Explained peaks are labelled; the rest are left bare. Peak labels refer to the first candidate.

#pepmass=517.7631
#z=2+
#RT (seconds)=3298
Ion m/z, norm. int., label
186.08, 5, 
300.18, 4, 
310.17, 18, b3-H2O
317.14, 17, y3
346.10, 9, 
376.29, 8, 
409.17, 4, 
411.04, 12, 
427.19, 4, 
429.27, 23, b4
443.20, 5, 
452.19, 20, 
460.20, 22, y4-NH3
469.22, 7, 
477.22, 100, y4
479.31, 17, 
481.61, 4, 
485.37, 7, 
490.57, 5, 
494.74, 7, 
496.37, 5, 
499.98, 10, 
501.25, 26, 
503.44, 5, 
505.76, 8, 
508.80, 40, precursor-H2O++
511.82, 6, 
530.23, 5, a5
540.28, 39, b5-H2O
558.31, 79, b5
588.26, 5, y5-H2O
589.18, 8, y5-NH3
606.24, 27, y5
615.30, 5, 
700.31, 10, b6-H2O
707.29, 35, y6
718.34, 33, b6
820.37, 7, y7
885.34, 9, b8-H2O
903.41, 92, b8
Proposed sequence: ITITEC(cam)GQI
Probability: 0.99
Elemental formula: C43H75N11O16S
Explained intensity: 75%
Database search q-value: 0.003
Protein: E3 SUMO-protein ligase RanBP2 (RANBP2, P49792)
Location: 3216-3224
Species: Homo sapiens
Neutral mass: 1033.512 Da

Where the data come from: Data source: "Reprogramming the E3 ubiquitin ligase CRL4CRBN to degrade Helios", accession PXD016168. The sample comes from Homo sapiens. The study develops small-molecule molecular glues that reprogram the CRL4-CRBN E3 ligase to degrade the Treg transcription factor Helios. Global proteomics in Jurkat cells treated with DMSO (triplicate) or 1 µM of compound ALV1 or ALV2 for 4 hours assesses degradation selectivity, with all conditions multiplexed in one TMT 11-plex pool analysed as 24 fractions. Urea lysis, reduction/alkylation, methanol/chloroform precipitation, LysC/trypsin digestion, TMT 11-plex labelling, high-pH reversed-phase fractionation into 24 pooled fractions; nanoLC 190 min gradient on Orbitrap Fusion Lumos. Recorded for this sample: run type: fraction series; strain: Jurkat; material: cells; health: T-cell acute lymphoblastic leukemia cell line; time: 4 hours; tmt channels: vehicle (DMSO) x3, ALV1 1 µM, ALV2 1 µM; fraction: 4. Peptides were produced with trypsin as the protease. For these measurements the instrument was Orbitrap Fusion Lumos and fragmentation was done by CID. MS2 resolution: low (0.5 m/z tolerance).